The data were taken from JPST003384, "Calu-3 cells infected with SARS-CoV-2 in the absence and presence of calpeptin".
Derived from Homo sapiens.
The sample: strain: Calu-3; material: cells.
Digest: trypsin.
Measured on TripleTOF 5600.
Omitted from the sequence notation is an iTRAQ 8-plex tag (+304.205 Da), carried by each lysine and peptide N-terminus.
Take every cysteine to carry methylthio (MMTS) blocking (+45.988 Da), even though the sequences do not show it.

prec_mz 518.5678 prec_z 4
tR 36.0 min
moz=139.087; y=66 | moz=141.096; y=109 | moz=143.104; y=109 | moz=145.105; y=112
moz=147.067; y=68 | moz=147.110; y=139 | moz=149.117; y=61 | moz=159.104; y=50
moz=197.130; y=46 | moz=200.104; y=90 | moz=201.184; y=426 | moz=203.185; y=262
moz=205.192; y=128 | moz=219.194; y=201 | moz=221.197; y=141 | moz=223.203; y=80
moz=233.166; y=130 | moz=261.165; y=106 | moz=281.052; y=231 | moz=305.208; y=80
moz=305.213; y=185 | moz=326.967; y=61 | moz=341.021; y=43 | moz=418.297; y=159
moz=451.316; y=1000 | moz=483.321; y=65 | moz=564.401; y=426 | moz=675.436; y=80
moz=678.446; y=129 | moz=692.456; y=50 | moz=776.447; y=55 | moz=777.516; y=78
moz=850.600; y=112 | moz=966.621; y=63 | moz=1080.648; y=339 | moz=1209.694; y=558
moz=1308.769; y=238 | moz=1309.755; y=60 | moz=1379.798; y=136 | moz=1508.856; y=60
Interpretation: LKDDEVAQLK (near certain, 99%)
Mods: only the fixed ones
Calculated monoisotopic mass: 2070.2453 Da
Precursor mass error: -1.5 ppm
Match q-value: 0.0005
Source protein: L-lactate dehydrogenase B chain (LDHB, P07195)
Protein's organism: Homo sapiens
Order not shown by the fragments: none
Assigned peaks:
moz=139.087; y=66; id=unassigned | moz=141.096; y=109; id=unassigned | moz=143.104; y=109; id=unassigned | moz=145.105; y=112; id=unassigned
moz=147.067; y=68; id=unassigned | moz=147.110; y=139; id=unassigned | moz=149.117; y=61; id=unassigned | moz=159.104; y=50; id=unassigned
moz=197.130; y=46; id=unassigned | moz=200.104; y=90; id=internal AQ | moz=201.184; y=426; id=unassigned | moz=203.185; y=262; id=unassigned
moz=205.192; y=128; id=unassigned | moz=219.194; y=201; id=unassigned | moz=221.197; y=141; id=unassigned | moz=223.203; y=80; id=unassigned
moz=233.166; y=130; id=unassigned | moz=261.165; y=106; id=unassigned | moz=281.052; y=231; id=unassigned | moz=305.208; y=80; id=unassigned
moz=305.213; y=185; id=tag ion | moz=326.967; y=61; id=unassigned | moz=341.021; y=43; id=unassigned | moz=418.297; y=159; id=b1
moz=451.316; y=1000; id=y1 | moz=483.321; y=65; id=b3++ | moz=564.401; y=426; id=y2 | moz=675.436; y=80; id=y3-NH3
moz=678.446; y=129; id=unassigned | moz=692.456; y=50; id=y3 | moz=776.447; y=55; id=unassigned | moz=777.516; y=78; id=unassigned
moz=850.600; y=112; id=b2 | moz=966.621; y=63; id=unassigned | moz=1080.648; y=339; id=b4 | moz=1209.694; y=558; id=b5
moz=1308.769; y=238; id=b6 | moz=1309.755; y=60; id=unassigned | moz=1379.798; y=136; id=b7 | moz=1508.856; y=60; id=unassigned